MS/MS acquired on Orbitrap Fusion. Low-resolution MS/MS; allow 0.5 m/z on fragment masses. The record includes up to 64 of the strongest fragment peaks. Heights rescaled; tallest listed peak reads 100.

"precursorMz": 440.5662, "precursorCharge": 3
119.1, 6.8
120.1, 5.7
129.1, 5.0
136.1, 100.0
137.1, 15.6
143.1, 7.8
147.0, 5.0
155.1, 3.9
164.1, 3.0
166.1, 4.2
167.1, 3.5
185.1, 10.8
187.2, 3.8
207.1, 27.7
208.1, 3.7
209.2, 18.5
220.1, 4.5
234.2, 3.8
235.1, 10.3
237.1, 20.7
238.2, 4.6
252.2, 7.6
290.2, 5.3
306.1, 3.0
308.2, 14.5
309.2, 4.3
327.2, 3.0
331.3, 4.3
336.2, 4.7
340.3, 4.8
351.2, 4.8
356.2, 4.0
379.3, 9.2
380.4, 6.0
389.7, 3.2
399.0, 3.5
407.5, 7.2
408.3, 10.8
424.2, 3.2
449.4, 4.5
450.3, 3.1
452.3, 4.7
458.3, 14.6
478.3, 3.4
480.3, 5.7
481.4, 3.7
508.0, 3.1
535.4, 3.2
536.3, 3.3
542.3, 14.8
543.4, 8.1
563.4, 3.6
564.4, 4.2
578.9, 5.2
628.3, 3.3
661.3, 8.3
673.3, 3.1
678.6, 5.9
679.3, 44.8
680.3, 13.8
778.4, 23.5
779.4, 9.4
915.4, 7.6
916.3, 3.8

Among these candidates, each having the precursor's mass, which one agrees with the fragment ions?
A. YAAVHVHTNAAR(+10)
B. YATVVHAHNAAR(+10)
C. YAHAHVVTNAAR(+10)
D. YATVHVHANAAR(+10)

Best fit: A
How many b and y ions match? 15 for A, 7 for B, 12 for C and 7 for D.

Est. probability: 99%
Identified fragments:
136.1 → immonium Y
164.1 → y3^2+
185.1 → y1
207.1 → a2
235.1 → b2
306.1 → b3
327.2 → y3
340.3 → y6^2+
379.3 → b11^3+
424.2 → y4-17
458.3 → y8^2+
542.3 → y5 or b5
578.9 → y11^2+
661.3 → y6-18
679.3 → y6
680.3 → y6 isotope
778.4 → y7 or b7
915.4 → y8
916.3 → y8 isotope